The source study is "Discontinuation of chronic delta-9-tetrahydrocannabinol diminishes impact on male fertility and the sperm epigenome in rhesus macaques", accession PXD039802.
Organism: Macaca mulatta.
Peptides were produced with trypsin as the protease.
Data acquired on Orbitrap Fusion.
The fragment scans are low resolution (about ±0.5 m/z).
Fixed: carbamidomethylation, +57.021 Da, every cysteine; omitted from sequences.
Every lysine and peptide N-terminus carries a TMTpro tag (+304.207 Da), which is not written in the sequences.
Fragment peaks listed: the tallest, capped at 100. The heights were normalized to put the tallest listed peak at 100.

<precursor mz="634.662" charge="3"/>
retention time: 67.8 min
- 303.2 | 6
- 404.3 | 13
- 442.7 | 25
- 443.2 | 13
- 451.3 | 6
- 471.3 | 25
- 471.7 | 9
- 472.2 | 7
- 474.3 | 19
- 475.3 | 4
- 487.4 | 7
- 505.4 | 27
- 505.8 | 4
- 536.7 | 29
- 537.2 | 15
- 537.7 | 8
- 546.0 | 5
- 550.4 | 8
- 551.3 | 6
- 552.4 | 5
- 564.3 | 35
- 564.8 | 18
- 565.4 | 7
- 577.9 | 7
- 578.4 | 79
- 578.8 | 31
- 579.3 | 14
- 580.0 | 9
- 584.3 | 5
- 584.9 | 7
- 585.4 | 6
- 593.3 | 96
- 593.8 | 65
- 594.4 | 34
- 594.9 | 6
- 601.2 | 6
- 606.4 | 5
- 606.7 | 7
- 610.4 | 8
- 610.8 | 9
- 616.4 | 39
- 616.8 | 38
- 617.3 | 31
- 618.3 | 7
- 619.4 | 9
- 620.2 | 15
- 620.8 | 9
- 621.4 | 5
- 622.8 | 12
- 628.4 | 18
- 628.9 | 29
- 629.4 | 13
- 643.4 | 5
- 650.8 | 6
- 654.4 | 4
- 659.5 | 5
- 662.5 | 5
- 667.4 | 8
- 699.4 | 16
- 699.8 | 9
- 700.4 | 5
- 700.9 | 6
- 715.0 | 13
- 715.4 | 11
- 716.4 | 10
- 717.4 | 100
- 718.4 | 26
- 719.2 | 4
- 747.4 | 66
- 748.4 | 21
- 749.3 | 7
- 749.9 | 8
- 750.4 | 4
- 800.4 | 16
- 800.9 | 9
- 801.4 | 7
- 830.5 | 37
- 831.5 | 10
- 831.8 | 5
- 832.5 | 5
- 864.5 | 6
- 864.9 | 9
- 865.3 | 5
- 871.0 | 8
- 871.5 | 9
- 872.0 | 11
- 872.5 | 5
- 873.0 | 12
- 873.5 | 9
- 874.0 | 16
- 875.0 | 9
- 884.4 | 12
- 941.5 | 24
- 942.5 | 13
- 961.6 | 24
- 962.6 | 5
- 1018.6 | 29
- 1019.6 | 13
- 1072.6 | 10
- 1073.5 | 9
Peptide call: VTPN[Deamidated]LMGHLCGNQR (confident)
Explained intensity: 54%
Taxon: Macaca mulatta
Observed mass: 1900.964 Da
Order not fixed by the main ion series: L9-C10, G11-N12
Peak assignments: 303.2 (y2), 404.3 (b1), 442.7 (y7^2), 471.3 (y8^2), 474.3 (y4), 475.3 (y4 13C), 487.4 (b2-H2O), 505.4 (b2), 536.7 (y9^2), 578.4 (b8^2), 593.3 (y10^2), 616.4 (y5-H2O), 628.9 (precursor-H2O^3), 650.8 (y11^2), 699.4 (y12^2 or b4-H2O), 715.0 (b10^2), 717.4 (b4), 718.4 (b4 13C), 747.4 (y6), 748.4 (y6 13C), 749.9 (y13^2), 800.4 (b12^2), 830.5 (b5), 831.5 (b5 13C), 864.5 (b13^2), 884.4 (y7), 941.5 (y8), 942.5 (y8 13C), 961.6 (b6), 962.6 (b6 13C), 1018.6 (b7), 1019.6 (b7 13C), 1072.6 (y9)